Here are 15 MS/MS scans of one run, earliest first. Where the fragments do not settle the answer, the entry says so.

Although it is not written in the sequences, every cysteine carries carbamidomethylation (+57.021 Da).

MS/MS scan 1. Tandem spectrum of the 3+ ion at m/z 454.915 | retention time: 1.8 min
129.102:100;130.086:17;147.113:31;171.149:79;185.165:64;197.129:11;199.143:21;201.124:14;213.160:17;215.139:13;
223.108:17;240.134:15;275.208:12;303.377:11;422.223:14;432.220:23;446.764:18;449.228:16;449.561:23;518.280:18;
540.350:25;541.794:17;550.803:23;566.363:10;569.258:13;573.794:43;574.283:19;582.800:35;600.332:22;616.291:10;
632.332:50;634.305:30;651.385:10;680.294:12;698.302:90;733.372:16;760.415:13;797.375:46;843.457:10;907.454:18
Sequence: VVEKM(ox)GEEGLKK (high)
Share of listed intensity explained: 49%
Backbone bonds with an ion: 7 of 11
Annotated peaks: y1-H2O (129.102), y1-NH3 (130.086), y1 (147.113), a2 (171.149), b2 (199.143), y2 (275.208), y9²⁺ (518.280), y10-CH4SO²⁺ (550.803), y10-H2O²⁺ (573.794), y10-NH3²⁺ (574.283), y10²⁺ (582.800), y11-CH4SO²⁺ (600.332), y11²⁺ (632.332), y7 (760.415), y8-CH4SO (843.457), y8 (907.454)

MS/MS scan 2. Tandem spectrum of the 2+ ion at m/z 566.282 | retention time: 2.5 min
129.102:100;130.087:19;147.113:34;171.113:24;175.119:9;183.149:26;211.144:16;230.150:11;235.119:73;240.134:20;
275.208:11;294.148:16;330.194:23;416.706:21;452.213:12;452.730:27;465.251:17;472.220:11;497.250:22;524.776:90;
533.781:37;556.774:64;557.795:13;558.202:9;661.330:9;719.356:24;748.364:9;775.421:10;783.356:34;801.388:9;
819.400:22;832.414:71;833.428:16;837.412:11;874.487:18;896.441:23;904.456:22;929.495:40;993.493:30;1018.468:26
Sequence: IGEPTDEDKK (fairly high)
Share of listed intensity explained: 24%
Backbone bonds with an ion: 5 of 9
Annotated peaks: y1-H2O (129.102), y1-NH3 (130.087), y1 (147.113), b2 (171.113), y2 (275.208), y7²⁺ (416.706), y8-H2O²⁺ (472.220), internal PTDED (558.202), y9 (1018.468)

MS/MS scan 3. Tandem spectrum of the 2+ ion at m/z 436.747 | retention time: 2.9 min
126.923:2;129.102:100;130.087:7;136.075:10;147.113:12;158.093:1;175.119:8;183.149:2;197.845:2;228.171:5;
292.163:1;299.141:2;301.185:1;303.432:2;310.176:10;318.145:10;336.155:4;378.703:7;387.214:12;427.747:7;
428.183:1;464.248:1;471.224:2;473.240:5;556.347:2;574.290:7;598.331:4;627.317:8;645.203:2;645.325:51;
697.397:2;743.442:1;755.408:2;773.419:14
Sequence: VKATYYK (high)
Share of listed intensity explained: 90%
Backbone bonds with an ion: 6 of 6
Annotated peaks: y1-H2O (129.102), y1-NH3 (130.087), Imm-Y (136.075), y1 (147.113), b2 (228.171), internal KAT (301.185), y2 (310.176), internal ATY-H2O (318.145), internal ATY (336.155), y6-NH3²⁺ (378.703), y6²⁺ (387.214), parent-H2O²⁺ (427.747), internal TYY (428.183), internal KATY (464.248), y3 (473.240), y4 (574.290), y5-H2O (627.317), y5 (645.325), y6-H2O (755.408), y6 (773.419)

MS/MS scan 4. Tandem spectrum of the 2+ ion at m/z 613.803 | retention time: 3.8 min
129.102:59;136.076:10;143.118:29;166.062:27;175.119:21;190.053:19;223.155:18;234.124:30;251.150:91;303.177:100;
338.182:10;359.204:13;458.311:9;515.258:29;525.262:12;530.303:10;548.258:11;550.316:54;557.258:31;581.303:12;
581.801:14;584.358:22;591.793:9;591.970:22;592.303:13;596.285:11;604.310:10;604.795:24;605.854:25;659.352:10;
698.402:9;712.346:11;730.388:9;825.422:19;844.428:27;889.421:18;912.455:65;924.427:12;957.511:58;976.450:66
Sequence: LHSQM(ox)VPDQR (fairly high)
Share of listed intensity explained: 53%
Backbone bonds with an ion: 6 of 9
Annotated peaks: y1 (175.119), a2 (223.155), b2 (251.150), y2 (303.177), b3 (338.182), y4 (515.258), y9-CH4SO²⁺ (525.262), y9-H2O²⁺ (548.258), y9²⁺ (557.258), parent-CH4SO²⁺ (581.801), parent-H2O²⁺ (604.795), b6 (712.346), y7-CH4SO (825.422), y7 (889.421), y8-CH4SO (912.455), b8 (924.427), y8 (976.450)

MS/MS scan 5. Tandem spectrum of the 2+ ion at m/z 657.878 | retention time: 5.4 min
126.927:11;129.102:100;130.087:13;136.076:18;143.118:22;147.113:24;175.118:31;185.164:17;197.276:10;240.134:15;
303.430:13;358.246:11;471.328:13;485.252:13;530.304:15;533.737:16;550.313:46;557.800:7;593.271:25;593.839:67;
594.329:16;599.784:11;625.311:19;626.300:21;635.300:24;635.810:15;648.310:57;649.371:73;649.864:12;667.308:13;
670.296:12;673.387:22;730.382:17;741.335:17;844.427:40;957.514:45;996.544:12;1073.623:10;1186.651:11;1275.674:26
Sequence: KTKLNAEIANGR (very low); TKKLNAEIANGR (very low); TKKLNAELANGR (very low)
Annotated peaks (top candidate): y1 (175.118), b3 (358.246), b4 (471.328), y5 (530.304), y7 (730.382), y8 (844.427), y9 (957.514), y11 (1186.651)

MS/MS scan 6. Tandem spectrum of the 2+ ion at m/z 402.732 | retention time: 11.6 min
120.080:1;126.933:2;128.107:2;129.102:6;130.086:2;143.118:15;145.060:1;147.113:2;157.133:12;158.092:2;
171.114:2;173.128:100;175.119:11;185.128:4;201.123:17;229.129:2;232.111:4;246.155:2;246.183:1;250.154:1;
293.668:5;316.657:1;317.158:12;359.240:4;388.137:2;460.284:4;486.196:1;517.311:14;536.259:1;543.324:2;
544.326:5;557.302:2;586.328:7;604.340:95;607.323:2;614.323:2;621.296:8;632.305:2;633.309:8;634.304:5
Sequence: SLSGTIAR (high)
Share of listed intensity explained: 76%
Backbone bonds with an ion: 6 of 7
Annotated peaks: internal SG (145.060), internal IA-CO (157.133), y1-NH3 (158.092), a2 (173.128), y1 (175.119), internal IA (185.128), b2 (201.123), y2-NH3 (229.129), y2 (246.155), y5-H2O²⁺ (250.154), y6-H2O²⁺ (293.668), y3 (359.240), y4 (460.284), y5 (517.311), y6-H2O (586.328), y6 (604.340)

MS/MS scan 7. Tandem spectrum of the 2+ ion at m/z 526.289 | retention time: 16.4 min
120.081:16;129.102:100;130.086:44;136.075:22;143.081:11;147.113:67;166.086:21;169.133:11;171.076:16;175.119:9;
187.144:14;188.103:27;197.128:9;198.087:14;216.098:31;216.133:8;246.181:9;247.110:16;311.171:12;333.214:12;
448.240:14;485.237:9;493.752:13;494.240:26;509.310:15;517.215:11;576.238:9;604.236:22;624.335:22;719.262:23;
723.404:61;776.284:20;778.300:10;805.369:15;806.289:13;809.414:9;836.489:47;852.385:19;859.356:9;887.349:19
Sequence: NTIVDFSKK (fairly high)
Share of listed intensity explained: 54%
Backbone bonds with an ion: 5 of 8
Annotated peaks: Imm-F (120.081), y1-H2O (129.102), y1-NH3 (130.086), y1 (147.113), a2 (188.103), b2-H2O (198.087), b2 (216.098), internal SK (216.133), b3-H2O (311.171), y4 (509.310), y5 (624.335), y6 (723.404), y7 (836.489)

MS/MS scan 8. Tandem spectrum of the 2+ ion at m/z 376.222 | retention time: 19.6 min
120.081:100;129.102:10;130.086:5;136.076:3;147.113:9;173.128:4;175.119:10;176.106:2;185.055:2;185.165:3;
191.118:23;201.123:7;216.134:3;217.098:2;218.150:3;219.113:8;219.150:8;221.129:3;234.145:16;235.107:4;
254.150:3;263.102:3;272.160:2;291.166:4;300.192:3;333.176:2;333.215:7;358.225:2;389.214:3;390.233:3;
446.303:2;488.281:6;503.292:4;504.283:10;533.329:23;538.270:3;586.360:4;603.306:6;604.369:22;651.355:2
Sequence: FASLVSK (fairly high)
Share of listed intensity explained: 74%
Backbone bonds with an ion: 6 of 6
Annotated peaks: Imm-F (120.081), y1-H2O (129.102), y1-NH3 (130.086), y1 (147.113), internal SL-CO (173.128), a2 (191.118), internal SL (201.123), y2-H2O (216.134), b2 (219.113), y2 (234.145), internal ASL-H2O (254.150), internal ASL (272.160), internal SLV (300.192), y3 (333.215), y4 (446.303), y5 (533.329), y6-H2O (586.360), y6 (604.369)

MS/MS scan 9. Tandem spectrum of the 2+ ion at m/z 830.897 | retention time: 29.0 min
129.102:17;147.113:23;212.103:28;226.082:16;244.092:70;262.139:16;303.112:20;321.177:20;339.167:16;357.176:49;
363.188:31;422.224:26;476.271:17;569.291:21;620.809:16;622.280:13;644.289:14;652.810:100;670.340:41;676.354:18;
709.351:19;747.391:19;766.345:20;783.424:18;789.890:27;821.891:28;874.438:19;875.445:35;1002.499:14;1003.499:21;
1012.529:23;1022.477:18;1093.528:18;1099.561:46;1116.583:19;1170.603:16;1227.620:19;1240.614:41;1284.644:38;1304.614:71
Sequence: QDLPNAM(ox)QAAEITDK (high)
Share of listed intensity explained: 60%
Backbone bonds with an ion: 10 of 14
Annotated peaks: y1-H2O (129.102), y1 (147.113), internal PN (212.103), b2-H2O (226.082), b2 (244.092), y2 (262.139), b3-H2O (339.167), b3 (357.176), y3 (363.188), y4 (476.271), y12-CH4SO²⁺ (620.809), b6-NH3 (622.280), y12²⁺ (652.810), y6 (676.354), y13²⁺ (709.351), y7 (747.391), parent-H2O²⁺ (821.891), y8 (875.445), y9 (1022.477), y12-CH4SO (1240.614), y12 (1304.614)

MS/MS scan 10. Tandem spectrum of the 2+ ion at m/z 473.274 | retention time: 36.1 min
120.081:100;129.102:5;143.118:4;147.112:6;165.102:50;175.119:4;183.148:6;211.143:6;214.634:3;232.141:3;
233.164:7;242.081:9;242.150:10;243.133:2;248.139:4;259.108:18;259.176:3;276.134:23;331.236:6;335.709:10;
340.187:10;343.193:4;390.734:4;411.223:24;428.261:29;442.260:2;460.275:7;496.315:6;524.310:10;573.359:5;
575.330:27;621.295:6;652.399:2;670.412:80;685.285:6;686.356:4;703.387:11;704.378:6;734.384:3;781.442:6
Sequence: FQPLEALK (fairly high)
Share of listed intensity explained: 63%
Backbone bonds with an ion: 5 of 7
Annotated peaks: Imm-F (120.081), y1-H2O (129.102), y1 (147.112), internal PL-CO (183.148), internal PL (211.143), internal LE (243.133), a2 (248.139), b2-NH3 (259.108), b2 (276.134), y3 (331.236), y6²⁺ (335.709), internal PLE (340.187), y7-H2O²⁺ (390.734), internal PLEA (411.223), y4 (460.275), internal PLEAL (524.310), y5 (573.359), y6-H2O (652.399), y6 (670.412), y7-NH3 (781.442)

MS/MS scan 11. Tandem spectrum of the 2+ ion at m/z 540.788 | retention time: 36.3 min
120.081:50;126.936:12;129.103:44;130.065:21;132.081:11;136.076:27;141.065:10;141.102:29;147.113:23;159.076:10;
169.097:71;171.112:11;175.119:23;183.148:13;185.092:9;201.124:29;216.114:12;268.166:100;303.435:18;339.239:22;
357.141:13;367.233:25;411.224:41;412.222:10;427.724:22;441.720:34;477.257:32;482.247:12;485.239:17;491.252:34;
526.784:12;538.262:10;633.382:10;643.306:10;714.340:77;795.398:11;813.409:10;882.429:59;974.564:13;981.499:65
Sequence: VVSEKESFR (medium)
Annotated peaks: Imm-F (120.081), y1 (175.119), b3-H2O (268.166), y7²⁺ (441.720), y8-H2O²⁺ (482.247), y8²⁺ (491.252), y4 (538.262), y6 (795.398), y7 (882.429), y8 (981.499)

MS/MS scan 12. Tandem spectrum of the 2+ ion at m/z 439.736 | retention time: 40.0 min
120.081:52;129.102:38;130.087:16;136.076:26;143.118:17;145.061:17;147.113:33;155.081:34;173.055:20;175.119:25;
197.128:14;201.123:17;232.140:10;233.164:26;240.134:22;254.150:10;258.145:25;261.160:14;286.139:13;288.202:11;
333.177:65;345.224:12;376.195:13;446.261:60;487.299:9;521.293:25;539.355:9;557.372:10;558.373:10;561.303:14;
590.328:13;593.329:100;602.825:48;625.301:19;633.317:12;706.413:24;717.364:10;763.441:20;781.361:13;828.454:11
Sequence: DGLFADLK (fairly high)
Share of listed intensity explained: 49%
Backbone bonds with an ion: 5 of 7
Annotated peaks: Imm-F (120.081), y1-H2O (129.102), y1-NH3 (130.087), a2 (145.061), y1 (147.113), b2 (173.055), internal LF-CO (233.164), a3 (258.145), internal LF (261.160), b3 (286.139), y4 (446.261), y5 (593.329), y6 (706.413), y7 (763.441)

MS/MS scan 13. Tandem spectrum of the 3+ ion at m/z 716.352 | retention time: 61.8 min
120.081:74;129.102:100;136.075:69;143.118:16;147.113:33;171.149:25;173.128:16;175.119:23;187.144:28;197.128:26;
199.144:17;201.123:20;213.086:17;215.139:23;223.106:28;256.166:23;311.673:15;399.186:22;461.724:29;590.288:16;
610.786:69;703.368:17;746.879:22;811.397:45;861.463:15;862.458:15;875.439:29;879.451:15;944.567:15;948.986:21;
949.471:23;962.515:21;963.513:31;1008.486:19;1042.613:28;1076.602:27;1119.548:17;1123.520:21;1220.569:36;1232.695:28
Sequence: SYFKELQTLDGGADSGFRR (fairly high)
Share of listed intensity explained: 31%
Backbone bonds with an ion: 7 of 18
Annotated peaks: Imm-F (120.081), Imm-Y (136.075), y1 (175.119), a2 (223.106), y5²⁺ (311.673), y9²⁺ (461.724), y14²⁺ (746.879), y15²⁺ (811.397), y16²⁺ (875.439), y17²⁺ (948.986)

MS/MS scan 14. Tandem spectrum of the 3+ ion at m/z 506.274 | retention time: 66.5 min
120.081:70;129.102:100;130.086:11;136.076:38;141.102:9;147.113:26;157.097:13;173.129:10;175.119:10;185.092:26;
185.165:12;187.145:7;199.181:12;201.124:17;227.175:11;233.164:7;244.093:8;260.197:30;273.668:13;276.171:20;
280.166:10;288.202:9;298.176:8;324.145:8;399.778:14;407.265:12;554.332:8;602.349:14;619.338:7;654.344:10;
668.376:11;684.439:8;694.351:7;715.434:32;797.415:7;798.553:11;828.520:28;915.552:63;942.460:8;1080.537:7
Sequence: VKDYLTENFFKL (fairly high)
Share of listed intensity explained: 25%
Backbone bonds with an ion: 6 of 11
Annotated peaks: Imm-F (120.081), Imm-Y (136.076), y2 (260.197), y3 (407.265), y4 (554.332), b5 (619.338), y5 (668.376), y6 (797.415)

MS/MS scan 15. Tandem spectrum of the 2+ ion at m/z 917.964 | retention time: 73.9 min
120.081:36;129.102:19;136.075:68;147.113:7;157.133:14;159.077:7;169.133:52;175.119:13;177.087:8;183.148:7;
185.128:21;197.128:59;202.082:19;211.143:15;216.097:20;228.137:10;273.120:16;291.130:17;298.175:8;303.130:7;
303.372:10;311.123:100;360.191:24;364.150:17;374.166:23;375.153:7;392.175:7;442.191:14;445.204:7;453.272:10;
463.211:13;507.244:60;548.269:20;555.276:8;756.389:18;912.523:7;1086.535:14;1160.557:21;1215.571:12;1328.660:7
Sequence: SPLLESFPNTELPVYE (medium)
Annotated peaks: Imm-F (120.081), Imm-Y (136.075), internal PV-CO (169.133), internal PL-CO (183.148), internal PV (197.128), internal PL (211.143), internal NT (216.097), b3 (298.175), y2 (311.123), internal PVY (360.191), internal ESF (364.150), y3-H2O (392.175), internal PNTE (442.191), y4 (507.244), internal PNTEL (555.276), b7-H2O (756.389), b10 (1086.535), b11 (1215.571), b12 (1328.660)

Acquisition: Digestion enzyme: trypsin. The spectra were recorded with HCD fragmentation.